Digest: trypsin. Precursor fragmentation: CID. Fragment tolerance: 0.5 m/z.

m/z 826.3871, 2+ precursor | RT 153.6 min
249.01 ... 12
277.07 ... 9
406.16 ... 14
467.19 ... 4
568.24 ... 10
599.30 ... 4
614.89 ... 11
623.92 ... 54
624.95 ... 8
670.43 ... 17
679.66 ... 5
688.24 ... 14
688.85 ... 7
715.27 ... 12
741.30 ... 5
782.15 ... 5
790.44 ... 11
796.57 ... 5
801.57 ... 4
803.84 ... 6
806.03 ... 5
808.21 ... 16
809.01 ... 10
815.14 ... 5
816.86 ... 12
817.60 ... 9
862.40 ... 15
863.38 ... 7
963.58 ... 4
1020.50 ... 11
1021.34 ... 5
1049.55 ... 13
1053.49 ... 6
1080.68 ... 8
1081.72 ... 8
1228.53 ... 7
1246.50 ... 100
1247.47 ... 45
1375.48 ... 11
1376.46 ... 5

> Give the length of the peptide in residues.
The peptide has 13 residues.

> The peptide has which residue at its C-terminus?
R, arginine.

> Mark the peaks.
467.19 y3; 568.24 y4; 715.27 y5; 862.40 y6; 963.58 y7; 1020.50 y8; 1246.50 y10; 623.92 y10++; 1375.48 y11; 688.24 y11++; 277.07 b2; 406.16 b3; 790.44 b7; 1228.53 y10-H2O; 614.89 y10-H2O++; 249.01 a2; 817.60 precursor-H2O++; 863.38 y6 13C; 1021.34 y8 13C; 1247.47 y10 13C; 1376.46 y11 13C

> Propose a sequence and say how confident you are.
YIEPEGTFFTYER [99%]